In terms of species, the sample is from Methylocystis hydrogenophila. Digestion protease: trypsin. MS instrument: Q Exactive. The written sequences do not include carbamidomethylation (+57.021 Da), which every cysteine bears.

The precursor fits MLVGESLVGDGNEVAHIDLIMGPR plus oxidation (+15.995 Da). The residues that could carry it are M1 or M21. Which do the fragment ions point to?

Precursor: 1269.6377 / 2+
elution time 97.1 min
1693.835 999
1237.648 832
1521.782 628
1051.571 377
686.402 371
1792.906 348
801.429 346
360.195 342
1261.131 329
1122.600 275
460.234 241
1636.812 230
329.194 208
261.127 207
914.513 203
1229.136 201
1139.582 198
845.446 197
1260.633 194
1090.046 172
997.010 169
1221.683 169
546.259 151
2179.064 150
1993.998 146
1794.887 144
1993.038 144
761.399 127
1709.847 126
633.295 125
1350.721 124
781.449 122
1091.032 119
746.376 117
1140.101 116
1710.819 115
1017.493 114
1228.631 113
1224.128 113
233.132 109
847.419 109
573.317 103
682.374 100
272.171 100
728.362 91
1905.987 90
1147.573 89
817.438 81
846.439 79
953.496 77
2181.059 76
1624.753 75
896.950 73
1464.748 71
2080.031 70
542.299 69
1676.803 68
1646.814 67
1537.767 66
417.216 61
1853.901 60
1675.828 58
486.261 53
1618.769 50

Evidence: y9 at 1051.571, y14 at 1521.782 and y16 at 1693.835. Fits M1. Does not fit M21. Localized to M1: M(+15.99)LVGESLVGDGNEVAHIDLIMGPR.

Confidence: near certain
Identified fragments: a2 = 233.132, b2 = 261.127, y2 = 272.171, y3 = 329.194, b3 = 360.195, b4 = 417.216, y4 = 460.234, b5 = 546.259, y5 = 573.317, b6 = 633.295, b7-CH4SO = 682.374, y6 = 686.402, b7-H2O = 728.362, b7 = 746.376, y14^2 = 761.399, b8-CH4SO = 781.449, y7 = 801.429, b8 = 845.446, y16^2 = 847.419, y17^2 = 896.950, y8 = 914.513, y18^2 = 953.496, y19^2 = 997.010, b10 = 1017.493, y9 = 1051.571, y21^2 = 1090.046, y10 = 1122.600, y22^2 = 1139.582, y11 = 1221.683, precursor-H2O^2 = 1260.633, precursor-NH3^2 = 1261.131, y12 = 1350.721, y13 = 1464.748, y14 = 1521.782, b16 = 1624.753, y15 = 1636.812, y16-H2O = 1675.828, y16-NH3 = 1676.803, y16 = 1693.835, y17 = 1792.906, y18 = 1905.987, y19 = 1993.038, y21 = 2179.064